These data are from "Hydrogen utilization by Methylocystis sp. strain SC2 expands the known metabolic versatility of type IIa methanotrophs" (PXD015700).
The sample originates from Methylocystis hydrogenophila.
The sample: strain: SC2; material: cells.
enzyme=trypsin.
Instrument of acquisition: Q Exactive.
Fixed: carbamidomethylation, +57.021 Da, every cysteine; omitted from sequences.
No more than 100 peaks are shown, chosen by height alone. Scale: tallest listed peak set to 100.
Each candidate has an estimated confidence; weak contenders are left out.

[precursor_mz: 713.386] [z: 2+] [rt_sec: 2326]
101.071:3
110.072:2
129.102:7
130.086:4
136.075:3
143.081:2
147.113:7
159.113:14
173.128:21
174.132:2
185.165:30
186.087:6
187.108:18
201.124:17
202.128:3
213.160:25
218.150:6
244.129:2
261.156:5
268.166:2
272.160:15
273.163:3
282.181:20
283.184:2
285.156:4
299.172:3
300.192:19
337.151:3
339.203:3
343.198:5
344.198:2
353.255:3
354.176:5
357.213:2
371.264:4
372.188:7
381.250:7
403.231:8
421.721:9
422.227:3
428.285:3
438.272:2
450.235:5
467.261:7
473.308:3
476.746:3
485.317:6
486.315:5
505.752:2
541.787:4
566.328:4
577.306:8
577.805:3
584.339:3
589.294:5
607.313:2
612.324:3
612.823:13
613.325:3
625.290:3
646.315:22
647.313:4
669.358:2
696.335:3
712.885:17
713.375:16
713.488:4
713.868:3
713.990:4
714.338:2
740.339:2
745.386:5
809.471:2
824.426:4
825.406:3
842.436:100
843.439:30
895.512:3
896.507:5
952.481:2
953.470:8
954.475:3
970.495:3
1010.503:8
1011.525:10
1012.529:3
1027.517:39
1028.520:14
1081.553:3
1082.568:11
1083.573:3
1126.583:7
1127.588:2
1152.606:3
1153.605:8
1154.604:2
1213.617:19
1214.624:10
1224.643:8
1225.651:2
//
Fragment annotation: 147.113 y1 +K; 218.150 y2 +A; 403.231 y4 +GQ; 589.294 y6 +GE; 646.315 y7 +G; 745.386 y8 +V; 842.436 y9 +P; 421.721 y9++; 970.495 y10 +Q; 1027.517 y11 +G; 1126.583 y12 +V; 1213.617 y13 +S; 607.313 y13++; 213.160 b2 +LV; 300.192 b3 +S; 584.339 b6 +VGQ; 129.102 y1-H2O; 130.086 y1-NH3; 201.124 y2-NH3; 824.426 y9-H2O; 825.406 y9-NH3; 952.481 y10-H2O; 953.470 y10-NH3; 476.746 y10-H2O++; 505.752 y11-NH3++; 282.181 b3-H2O; 381.250 b4-H2O; 438.272 b5-H2O; 566.328 b6-H2O; 185.165 a2; 159.113 int VS-CO; 186.087 int GQ; 187.108 int VS; 244.129 int SVG; 285.156 int VGQ; 343.198 int VSVG; 372.188 int SVGQ; 101.071 imm Q; 202.128 y2-NH3 isotope; 283.184 b3-H2O isotope; 344.198 int VSVG isotope; 422.227 y9++ isotope; 647.313 y7 isotope; 843.439 y9 isotope; 954.475 y10-NH3 isotope; 1028.520 y11 isotope; 1127.588 y12 isotope; 1214.624 y13 isotope
Assignment: LVSVGQPVGGEGQAK
Match confidence: high
Modifications: none
Calculated mass: 1424.7623 Da
Share of listed intensity explained: 66%
Order not fixed by the main ion series: L1-V2, G10-E11, G12-Q13